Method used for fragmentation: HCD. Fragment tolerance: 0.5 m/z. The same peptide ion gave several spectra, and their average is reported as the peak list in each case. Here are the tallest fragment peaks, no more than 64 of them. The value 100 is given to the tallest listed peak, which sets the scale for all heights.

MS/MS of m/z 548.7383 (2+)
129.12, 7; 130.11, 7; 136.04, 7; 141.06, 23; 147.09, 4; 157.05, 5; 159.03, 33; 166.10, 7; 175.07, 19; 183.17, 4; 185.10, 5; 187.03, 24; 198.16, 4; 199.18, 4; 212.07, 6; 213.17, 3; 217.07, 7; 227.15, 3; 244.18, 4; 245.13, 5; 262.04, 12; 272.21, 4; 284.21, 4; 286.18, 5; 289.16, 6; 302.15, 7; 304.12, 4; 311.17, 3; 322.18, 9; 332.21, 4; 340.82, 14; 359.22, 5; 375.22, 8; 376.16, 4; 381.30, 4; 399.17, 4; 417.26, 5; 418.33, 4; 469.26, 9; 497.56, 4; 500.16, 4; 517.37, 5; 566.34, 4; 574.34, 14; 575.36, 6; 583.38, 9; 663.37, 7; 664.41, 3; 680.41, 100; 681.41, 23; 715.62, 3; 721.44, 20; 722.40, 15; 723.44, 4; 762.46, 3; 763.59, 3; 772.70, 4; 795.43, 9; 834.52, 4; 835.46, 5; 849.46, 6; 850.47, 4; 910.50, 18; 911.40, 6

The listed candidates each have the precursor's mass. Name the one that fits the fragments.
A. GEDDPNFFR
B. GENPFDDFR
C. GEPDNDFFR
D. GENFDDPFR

GEDDPNFFR (A). b and y ions matched to peaks: 11 for A, 5 for B, 7 for C and 5 for D.

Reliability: very strong
Ion assignments:
* 159.03 = a2
* 175.07 = y1
* 187.03 = b2
* 284.21 = b3-18
* 302.15 = b3
* 322.18 = y2
* 340.82 = y5^2
* 399.17 = b4-18
* 417.26 = b4
* 469.26 = y3
* 566.34 = y4-17
* 583.38 = y4
* 663.37 = y5-17
* 664.41 = y5-17 M+1
* 680.41 = y5
* 681.41 = y5 M+1
* 795.43 = y6
* 910.50 = y7
* 911.40 = y7 M+1